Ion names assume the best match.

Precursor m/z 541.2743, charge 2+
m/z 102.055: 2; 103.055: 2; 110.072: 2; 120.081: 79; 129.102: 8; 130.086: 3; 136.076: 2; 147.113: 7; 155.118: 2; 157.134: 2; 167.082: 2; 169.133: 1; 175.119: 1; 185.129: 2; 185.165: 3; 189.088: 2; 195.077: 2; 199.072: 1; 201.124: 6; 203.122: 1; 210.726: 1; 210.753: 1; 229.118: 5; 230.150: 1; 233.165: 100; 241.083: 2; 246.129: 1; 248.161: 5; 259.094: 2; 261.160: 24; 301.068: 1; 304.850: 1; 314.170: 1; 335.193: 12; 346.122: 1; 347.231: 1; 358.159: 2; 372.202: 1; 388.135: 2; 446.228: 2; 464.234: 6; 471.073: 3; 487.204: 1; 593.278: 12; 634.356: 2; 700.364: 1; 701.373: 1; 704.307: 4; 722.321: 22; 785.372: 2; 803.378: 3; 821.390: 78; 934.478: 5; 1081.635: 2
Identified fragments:
- y1 +K, 147.11
- y2 +T, 248.16
- y3 +S, 335.19
- y4 +E, 464.23
- y5 +E, 593.28
- y6 +E, 722.32
- y7 +V, 821.39
- y8 +I, 934.48
- b2 +FI, 261.16
- y1-H2O, 129.10
- y1-NH3, 130.09
- y2-H2O, 230.15
- y4-H2O, 446.23
- y6-H2O, 704.31
- y7-H2O, 803.38
- a2, 233.17
- internal ST, 189.09
- internal VE-CO, 201.12
- internal VE, 229.12
- internal EE-H2O, 241.08
- internal EE, 259.09
- internal EES, 346.12
- internal VEE, 358.16
- internal EEE, 388.14
- internal VEEE, 487.20
- imm(E), 102.06
- imm(F), 120.08
Suggested sequence: FIVEEESTK
Match confidence: 99%
Modifications: none
Chemical formula: C48H76N10O18
Calculated mass: 1080.5339 Da
Mass error: +0.1 ppm
Backbone bonds with an ion: 8 of 8
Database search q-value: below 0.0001
Protein match: Phosphoenolpyruvate carboxykinase (ATP) (pckA, P54418)
Protein positions: 62-70
Measured neutral mass: 1080.534 Da

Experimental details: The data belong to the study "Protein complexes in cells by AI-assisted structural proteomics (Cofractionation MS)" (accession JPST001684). Sample species: Bacillus subtilis subsp. subtilis str. 168. Sample conditions: strain: 168. Protease for the digest: trypsin. What were the spectra measured on? Q Exactive.